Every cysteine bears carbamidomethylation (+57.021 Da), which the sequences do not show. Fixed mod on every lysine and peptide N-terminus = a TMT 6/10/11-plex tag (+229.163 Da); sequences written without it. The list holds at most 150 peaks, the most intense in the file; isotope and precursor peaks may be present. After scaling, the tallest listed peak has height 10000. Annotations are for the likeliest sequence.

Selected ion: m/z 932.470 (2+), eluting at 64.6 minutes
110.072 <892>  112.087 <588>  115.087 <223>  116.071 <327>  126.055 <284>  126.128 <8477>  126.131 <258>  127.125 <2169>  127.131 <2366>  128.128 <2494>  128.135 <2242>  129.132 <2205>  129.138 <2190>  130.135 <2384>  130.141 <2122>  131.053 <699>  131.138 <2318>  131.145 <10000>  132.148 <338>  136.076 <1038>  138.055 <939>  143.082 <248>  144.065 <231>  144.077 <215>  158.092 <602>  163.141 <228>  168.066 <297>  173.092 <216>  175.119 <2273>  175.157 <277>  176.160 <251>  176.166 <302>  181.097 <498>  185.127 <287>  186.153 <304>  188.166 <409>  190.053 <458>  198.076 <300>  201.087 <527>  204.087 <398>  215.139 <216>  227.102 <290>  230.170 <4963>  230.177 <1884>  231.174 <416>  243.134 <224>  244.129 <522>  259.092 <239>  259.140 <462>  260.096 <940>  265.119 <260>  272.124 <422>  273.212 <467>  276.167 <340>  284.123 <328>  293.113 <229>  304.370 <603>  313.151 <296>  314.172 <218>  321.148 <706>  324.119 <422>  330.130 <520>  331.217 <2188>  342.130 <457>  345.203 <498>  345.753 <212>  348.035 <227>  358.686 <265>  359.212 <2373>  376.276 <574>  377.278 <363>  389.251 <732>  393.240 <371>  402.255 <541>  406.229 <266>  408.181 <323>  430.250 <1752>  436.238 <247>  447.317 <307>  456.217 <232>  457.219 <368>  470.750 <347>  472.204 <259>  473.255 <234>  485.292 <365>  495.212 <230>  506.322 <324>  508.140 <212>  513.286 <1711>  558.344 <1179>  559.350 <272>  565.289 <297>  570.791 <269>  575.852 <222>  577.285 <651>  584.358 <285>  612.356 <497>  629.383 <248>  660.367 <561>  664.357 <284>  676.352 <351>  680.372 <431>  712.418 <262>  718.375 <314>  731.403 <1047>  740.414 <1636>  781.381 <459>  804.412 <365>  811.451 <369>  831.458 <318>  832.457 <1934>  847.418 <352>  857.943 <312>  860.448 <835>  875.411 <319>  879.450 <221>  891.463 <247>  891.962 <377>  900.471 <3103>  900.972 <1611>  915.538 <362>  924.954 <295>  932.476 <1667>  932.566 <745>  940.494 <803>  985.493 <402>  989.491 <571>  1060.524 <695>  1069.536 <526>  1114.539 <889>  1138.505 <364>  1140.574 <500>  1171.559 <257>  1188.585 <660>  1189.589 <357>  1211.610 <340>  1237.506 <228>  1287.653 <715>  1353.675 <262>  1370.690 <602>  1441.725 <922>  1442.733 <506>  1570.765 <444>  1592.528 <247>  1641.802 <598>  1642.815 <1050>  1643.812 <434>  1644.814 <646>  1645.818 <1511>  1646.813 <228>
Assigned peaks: y1 +R (175.119); y2 +T (276.167); y3 +I (389.251); y6 +AAE (660.367); y7 +A (731.403); y8 +E (860.448); y9 +E (989.491); y10 +A (1060.524); y11 +Q (1188.585); y12 +V (1287.653); b1 +E (359.212); b2 +A (430.250); b3 +M[Oxidation] (577.285); b4 +V (676.352); b5 +Q (804.412); y1-17 (158.092); y2-17 (259.140); y11-17 (1171.559); y13-64 (1370.690); y14-64 (1441.725); b3-64 (513.286); b4-64 (612.356); b5-64 (740.414); b6-64 (811.451); b7-64 (940.494); b8-64 (1069.536); b9-64 (1140.574); b10-64 (1211.610); b13-18 (1570.765); a1 (331.217); a2 (402.255); p-64(2+) (900.471); EAA internal (272.124); AEI internal (314.172); AEE internal (330.130); imm. R-17 (112.087); intact tag (230.170); tag reporter (126.128); tag reporter (126.131); tag reporter (127.125); tag reporter (127.131); tag reporter (128.128); tag reporter (128.135); tag reporter (129.132); tag reporter (129.138); tag reporter (130.135); tag reporter (130.141); tag reporter (131.138); tag reporter (131.145); tag reporter isotope (132.148); intact tag isotope (231.174); p-64(2+) isotope (900.972); y11 isotope (1189.589); y14-64 isotope (1442.733)
Proposed peptides:
1. EAM[Oxidation]VQAEEAAAEITR - 99%
Mods: oxidation on M3
Elemental formula: C74[13C]4H131N20[15N]O29S
Calculated monoisotopic mass: 1862.9247 Da
Intensity explained: 65%
Bond coverage: 12 of 14
From protein: Nucleolar protein 56 (NOP56, O00567)
Protein's organism: Homo sapiens
Measured neutral mass: 1862.925 Da
Residues the ladder does not order: A10-E12

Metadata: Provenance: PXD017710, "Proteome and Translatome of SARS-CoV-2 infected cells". The specimen is from Homo sapiens. Recorded for this sample: run type: fraction series; material: cells; fraction: 2. Proteolysis was carried out with trypsin. Fragmentation was carried out by HCD, with Q Exactive HF as the instrument.